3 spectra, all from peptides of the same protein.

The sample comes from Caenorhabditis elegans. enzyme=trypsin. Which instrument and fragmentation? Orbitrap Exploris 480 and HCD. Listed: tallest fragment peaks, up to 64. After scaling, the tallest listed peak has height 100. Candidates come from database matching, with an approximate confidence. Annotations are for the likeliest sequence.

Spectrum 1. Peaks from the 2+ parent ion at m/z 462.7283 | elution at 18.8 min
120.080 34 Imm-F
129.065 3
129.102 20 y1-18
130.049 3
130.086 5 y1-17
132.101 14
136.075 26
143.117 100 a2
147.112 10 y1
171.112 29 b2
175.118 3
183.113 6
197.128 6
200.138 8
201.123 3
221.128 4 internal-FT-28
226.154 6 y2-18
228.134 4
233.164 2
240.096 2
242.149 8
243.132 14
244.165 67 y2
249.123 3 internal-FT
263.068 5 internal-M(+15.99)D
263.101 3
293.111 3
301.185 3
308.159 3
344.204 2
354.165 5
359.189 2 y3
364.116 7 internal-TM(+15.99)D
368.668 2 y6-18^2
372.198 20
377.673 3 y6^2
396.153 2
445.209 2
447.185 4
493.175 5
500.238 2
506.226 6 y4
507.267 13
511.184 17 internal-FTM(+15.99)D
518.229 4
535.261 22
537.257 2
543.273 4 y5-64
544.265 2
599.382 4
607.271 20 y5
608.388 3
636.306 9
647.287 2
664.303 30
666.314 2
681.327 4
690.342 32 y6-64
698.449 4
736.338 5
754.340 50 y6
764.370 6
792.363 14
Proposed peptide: AVFTM(+15.99)DPK
Confidence: 99%

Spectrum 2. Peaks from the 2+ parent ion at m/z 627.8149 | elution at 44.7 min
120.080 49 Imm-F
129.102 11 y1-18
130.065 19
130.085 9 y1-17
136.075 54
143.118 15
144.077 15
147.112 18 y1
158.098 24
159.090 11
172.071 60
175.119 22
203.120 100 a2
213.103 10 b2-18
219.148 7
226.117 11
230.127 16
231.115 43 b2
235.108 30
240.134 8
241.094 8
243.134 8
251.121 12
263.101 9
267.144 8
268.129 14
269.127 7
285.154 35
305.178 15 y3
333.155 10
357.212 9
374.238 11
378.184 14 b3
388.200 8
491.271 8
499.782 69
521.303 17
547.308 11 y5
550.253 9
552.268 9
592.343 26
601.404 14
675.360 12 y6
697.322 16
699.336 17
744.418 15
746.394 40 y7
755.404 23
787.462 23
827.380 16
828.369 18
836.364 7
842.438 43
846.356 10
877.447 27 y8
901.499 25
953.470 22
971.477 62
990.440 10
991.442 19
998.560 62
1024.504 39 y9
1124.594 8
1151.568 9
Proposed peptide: MVFMAQELTGK
Confidence: 99%

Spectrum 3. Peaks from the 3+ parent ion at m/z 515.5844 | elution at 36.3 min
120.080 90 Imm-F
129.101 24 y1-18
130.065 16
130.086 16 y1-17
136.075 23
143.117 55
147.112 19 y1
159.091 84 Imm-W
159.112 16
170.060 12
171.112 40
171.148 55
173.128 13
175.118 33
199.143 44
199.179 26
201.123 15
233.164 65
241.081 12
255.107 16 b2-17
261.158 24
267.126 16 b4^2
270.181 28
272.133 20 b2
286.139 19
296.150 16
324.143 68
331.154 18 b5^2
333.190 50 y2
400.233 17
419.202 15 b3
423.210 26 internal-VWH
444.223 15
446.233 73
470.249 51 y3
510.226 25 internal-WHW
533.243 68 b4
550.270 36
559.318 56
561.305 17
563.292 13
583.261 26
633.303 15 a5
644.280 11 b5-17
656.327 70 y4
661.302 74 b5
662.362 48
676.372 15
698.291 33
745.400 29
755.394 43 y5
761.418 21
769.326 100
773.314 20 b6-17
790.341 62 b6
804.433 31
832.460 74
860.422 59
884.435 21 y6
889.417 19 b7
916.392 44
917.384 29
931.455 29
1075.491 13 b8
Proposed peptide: DRFNQEVWHWK
Confidence: 99%

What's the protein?
Valine--tRNA ligase (glp-4, Q9U1Q4).

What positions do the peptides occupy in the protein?
DRFNQEVWHWK (193-203), AVFTMDPK (226-233), MVFMAQELTGK (613-623).

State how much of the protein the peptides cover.
30 of 1050 residues; coverage 3%.